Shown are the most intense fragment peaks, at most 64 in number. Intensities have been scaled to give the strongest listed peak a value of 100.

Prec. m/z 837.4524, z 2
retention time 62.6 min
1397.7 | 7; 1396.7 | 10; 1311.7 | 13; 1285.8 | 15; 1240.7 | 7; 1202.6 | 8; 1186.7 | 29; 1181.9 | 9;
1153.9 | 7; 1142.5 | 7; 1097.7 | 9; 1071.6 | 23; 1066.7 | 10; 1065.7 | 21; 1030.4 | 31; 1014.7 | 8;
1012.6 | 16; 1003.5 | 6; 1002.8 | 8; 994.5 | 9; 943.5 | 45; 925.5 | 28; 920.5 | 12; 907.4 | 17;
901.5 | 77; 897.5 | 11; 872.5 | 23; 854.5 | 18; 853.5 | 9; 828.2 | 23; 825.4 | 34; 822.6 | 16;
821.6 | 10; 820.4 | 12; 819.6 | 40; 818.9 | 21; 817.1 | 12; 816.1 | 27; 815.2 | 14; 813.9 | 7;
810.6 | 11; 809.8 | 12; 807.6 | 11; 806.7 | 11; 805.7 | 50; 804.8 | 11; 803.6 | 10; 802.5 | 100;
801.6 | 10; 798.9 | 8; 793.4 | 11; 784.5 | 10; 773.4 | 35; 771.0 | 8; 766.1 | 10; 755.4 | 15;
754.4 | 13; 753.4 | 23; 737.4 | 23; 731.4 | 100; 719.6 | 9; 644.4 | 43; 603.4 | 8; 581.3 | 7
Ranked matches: {"STSIVDGLVASPLASEK": "99%"}
PTMs: none
Molecular formula: C72H124N18O27
Theoretical neutral mass: 1672.8883 Da
Precursor mass error: +1.1 ppm
Explained intensity: 52%
Backbone bonds with an ion: 10 of 16
Protein: Precursor of the S-layer proteins (slpA, Q183M8)
Location: 427-443
Organism: Clostridioides difficile
Stretches of unproven order: S1-I4, P12-L13, S15-K17
Assigned peaks: 731.4 -> y7+, 802.5 -> y8+, 901.5 -> y9+, 943.5 -> b10+, 644.4 -> y6+, 773.4 -> b8+, 1030.4 -> b11+, 1186.7 -> y12+, 925.5 -> b10-H2O+, 872.5 -> b9+, 1071.6 -> y11+, 854.5 -> b9-H2O+, 1012.6 -> b11-H2O+, 755.4 -> b8-H2O+, 1285.8 -> y13+, 1311.7 -> b14+, 803.6 -> y8+ isotope, 784.5 -> y8-H2O+, 1014.7 -> y10+, 603.4 -> b6+, 1240.7 -> b13+

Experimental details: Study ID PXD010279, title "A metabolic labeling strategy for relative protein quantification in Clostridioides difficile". The biological source of the sample is Clostridioides difficile 630. The study establishes 15N metabolic labeling for relative protein quantification in Clostridioides difficile 630Δerm. Cytosolic proteomes of cells grown in complex medium (BHI) and two minimal media (CDMM, CDCM), harvested in late exponential and early stationary phase in biological triplicates, were spiked with a 15N-labelled heavy standard and compared with label-free quantification (NSAF, LFQ). Sample details: strain: 630Δerm; material: cells; extract: cytosolic protein fraction; medium: brain heart infusion (BHI) complex medium; time: late exponential phase; internal standard: 15N-labelled cells grown on 15N-CDCM. Proteins were subjected to digestion with trypsin. Instrument: LTQ Orbitrap Velos (fragmentation by CID). MS2 resolution: low (0.5 m/z tolerance).